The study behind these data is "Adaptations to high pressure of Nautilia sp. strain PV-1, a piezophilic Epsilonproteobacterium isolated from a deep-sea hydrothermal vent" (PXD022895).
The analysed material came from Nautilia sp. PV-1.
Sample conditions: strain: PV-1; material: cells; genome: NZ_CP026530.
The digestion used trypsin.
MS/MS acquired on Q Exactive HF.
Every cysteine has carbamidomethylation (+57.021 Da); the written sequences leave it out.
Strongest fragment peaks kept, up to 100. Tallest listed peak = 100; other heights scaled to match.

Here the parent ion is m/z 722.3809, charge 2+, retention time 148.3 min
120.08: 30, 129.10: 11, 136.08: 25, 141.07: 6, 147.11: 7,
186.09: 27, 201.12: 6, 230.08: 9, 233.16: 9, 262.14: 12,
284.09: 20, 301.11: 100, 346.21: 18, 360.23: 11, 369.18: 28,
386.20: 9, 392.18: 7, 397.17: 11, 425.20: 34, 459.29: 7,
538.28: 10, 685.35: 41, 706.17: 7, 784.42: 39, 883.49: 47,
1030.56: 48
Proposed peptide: ANDLFVVFLYDK - high
Chemical formula: C70H102N14O19 | Calculated mass: 1442.7446 Da | Precursor error: +1.9 ppm | Share of listed intensity explained: 88%
Assigned peaks: {"147.11": "y1", "262.14": "y2", "425.20": "y3", "538.28": "y4", "685.35": "y5", "784.42": "y6", "883.49": "y7", "1030.56": "y8", "186.09": "b2", "301.11": "b3", "129.10": "y1-H2O", "284.09": "b3-NH3", "397.17": "b4-NH3", "230.08": "internal ND", "346.21": "internal FVV", "360.23": "internal LFV", "459.29": "internal LFVV", "120.08": "Imm-F", "136.08": "Imm-Y"}